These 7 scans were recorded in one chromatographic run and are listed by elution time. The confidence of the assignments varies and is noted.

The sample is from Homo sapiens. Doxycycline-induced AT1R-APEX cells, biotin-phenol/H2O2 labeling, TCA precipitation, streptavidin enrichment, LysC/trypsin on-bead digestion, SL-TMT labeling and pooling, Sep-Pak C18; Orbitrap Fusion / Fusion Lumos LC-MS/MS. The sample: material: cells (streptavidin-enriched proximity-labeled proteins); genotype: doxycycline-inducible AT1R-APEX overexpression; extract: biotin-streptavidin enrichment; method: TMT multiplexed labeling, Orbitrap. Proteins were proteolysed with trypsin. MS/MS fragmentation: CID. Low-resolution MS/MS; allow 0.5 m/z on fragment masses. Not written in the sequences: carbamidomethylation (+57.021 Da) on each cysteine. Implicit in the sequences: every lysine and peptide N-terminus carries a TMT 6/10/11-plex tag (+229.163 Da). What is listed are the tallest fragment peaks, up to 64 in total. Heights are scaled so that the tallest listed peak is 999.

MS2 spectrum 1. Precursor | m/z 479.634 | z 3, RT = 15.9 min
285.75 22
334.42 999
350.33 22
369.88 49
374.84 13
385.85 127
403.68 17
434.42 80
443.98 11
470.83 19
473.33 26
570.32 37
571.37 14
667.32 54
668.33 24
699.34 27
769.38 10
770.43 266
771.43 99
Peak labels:
y2 473.33
y3 570.32
y3²⁺ 285.75
y4 667.32
y4²⁺ 334.42
y5²⁺ 369.88
b5 699.34
b5²⁺ 350.33
b6 770.43
b6²⁺ 385.85
b7²⁺ 434.42
y3+i 571.37
y4+i 668.33
b6+i 771.43
Match: GTTPLAPPPK - good
PTMs: only the fixed ones
Elemental formula: C61[13C]8H115N13[15N]2O17
Order not shown by the fragments: G1-L5, P9-K10

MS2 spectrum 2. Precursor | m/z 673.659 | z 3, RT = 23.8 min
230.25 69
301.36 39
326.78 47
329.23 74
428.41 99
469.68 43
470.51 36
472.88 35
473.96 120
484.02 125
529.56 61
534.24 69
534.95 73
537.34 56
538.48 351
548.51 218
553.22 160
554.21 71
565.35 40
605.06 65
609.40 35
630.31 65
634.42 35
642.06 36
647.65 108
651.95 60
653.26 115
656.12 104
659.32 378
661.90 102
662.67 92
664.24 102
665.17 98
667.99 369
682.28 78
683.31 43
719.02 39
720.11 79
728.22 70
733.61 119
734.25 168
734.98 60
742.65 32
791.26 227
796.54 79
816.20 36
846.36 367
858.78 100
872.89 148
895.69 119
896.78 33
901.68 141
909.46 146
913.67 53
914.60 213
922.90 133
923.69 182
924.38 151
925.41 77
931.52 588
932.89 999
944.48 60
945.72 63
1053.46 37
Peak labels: -
Match: not identified

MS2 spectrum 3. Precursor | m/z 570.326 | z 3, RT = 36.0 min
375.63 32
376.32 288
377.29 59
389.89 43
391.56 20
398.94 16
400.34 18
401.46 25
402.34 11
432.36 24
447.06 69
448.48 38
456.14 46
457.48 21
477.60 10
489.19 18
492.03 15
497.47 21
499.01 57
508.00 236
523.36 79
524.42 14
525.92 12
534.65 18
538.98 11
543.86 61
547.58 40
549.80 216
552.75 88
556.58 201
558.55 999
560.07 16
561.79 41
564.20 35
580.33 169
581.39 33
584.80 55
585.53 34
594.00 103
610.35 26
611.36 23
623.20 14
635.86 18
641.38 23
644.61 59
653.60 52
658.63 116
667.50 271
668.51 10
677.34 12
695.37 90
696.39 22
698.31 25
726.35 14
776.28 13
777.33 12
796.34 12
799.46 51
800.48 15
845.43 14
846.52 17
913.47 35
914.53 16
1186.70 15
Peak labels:
y1 376.32
y2 523.36
y3 580.33
y4 695.37
b4 641.38
b5 698.31
b6 799.46
b7 913.47
b7²⁺ 457.48
b8²⁺ 508.00
b10²⁺ 594.00
b11²⁺ 667.50
b9-H2O²⁺ 556.58
b10-H2O²⁺ 584.80
b11-H2O²⁺ 658.63
y1+i 377.29
y2+i 524.42
y3+i 581.39
y4+i 696.39
b6+i 800.48
b7+i 914.53
Match: ILNAGTNTDGFK - firm
PTMs: only the fixed ones
Elemental formula: C70[13C]8H127N17[15N]2O23
Order not shown by the fragments: I1-A4

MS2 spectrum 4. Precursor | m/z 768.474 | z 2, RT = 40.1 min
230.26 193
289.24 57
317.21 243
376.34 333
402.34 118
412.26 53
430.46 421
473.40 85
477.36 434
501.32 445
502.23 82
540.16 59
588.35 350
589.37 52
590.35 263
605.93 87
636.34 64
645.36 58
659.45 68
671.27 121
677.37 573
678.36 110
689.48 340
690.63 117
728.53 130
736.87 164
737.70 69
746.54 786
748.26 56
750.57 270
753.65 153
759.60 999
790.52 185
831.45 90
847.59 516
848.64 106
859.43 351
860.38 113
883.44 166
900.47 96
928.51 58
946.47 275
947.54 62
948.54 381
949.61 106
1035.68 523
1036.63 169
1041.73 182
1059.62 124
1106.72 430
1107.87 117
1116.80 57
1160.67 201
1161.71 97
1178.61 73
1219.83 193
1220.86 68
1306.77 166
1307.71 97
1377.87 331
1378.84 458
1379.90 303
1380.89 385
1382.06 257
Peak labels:
y1 376.34
y2 477.36
y3 590.35
y4 677.37
y5 790.52
y6 847.59
y7 948.54
y8 1035.68
y9 1106.72
y10 1219.83
b1 317.21
b2 430.46
b3 501.32
b4 588.35
b5 689.48
b6 746.54
b7 859.43
b8 946.47
b9 1059.62
b10 1160.67
y4-H2O 659.45
b2-H2O 412.26
b5-H2O 671.27
b6-H2O 728.53
b8-H2O 928.51
b9-H2O 1041.73
a1 289.24
a2 402.34
a3 473.40
prec-H2O²⁺ 759.60
b3+i 502.23
b4+i 589.37
y4+i 678.36
b5+i 690.63
y6+i 848.64
b7+i 860.38
b8+i 947.54
y7+i 949.61
y8+i 1036.63
y9+i 1107.87
b10+i 1161.71
y10+i 1220.86
Match: SLASTGLSLTK - firm
PTMs: only the fixed ones
Elemental formula: C62[13C]8H124N14[15N]2O21
Order not shown by the fragments: none

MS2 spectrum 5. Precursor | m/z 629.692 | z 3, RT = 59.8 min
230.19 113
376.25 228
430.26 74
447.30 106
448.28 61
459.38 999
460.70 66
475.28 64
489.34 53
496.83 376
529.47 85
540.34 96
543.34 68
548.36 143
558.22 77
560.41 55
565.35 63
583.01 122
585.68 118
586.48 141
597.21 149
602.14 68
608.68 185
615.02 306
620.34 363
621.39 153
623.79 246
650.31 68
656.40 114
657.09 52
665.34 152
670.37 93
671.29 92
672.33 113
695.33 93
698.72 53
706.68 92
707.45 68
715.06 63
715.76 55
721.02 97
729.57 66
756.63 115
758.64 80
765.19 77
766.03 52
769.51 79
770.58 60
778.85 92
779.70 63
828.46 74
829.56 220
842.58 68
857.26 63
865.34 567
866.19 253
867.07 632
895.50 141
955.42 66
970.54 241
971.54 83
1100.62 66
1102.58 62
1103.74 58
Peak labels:
y1 376.25
y2 447.30
y3 548.36
y4 695.33
y6 895.50
y8²⁺ 565.35
y9²⁺ 608.68
y10²⁺ 665.34
y11²⁺ 715.06
y12²⁺ 778.85
b2 459.38
b2²⁺ 230.19
b3 558.22
b7²⁺ 496.83
b9²⁺ 597.21
b10²⁺ 670.37
b11²⁺ 721.02
b12²⁺ 756.63
y2-NH3 430.26
y10-H2O²⁺ 656.40
b3-H2O or b8²⁺ 540.34
prec-H2O³⁺ 623.79
Match: TQVLSPDSLFTAK with a sodium ion in place of a proton (+21.982 Da); the site is not settled - good

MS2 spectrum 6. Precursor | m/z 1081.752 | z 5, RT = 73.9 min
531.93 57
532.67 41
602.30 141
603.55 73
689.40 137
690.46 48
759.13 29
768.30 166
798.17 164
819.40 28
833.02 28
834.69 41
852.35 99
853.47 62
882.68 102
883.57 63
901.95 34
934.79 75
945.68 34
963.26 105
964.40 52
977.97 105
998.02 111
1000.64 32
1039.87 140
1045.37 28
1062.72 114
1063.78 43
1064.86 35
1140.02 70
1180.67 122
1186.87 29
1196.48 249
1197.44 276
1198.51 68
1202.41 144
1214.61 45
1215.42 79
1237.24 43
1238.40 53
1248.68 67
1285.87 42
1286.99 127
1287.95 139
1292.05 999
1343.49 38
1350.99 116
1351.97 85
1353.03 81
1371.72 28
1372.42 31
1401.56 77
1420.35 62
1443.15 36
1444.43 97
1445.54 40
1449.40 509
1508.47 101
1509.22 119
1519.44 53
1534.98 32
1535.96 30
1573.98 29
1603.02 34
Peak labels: -
Match: no confident match

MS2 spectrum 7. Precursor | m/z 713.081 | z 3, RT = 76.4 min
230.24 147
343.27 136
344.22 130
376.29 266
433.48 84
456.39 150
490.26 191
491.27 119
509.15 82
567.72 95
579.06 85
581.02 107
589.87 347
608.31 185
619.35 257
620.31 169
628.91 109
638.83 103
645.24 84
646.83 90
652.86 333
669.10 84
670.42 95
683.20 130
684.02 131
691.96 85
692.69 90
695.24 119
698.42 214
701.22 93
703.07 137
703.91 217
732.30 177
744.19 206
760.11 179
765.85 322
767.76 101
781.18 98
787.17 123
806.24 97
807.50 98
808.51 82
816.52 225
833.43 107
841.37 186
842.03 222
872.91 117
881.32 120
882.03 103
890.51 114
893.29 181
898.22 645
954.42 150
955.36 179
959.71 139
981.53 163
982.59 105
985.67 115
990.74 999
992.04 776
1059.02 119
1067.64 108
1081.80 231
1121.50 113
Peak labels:
y1 376.29
y5 833.43
y8²⁺ 589.87
y9²⁺ 646.83
y11²⁺ 760.11
y12²⁺ 841.37
y13²⁺ 898.22
b1 343.27
b2 456.39
b3 619.35
b6 959.71
b9²⁺ 652.86
b11²⁺ 767.76
y4 or b4 732.30
Match: LLYILNPPETQVEK plus a sodium ion in place of a proton (+21.982 Da), site not determined - good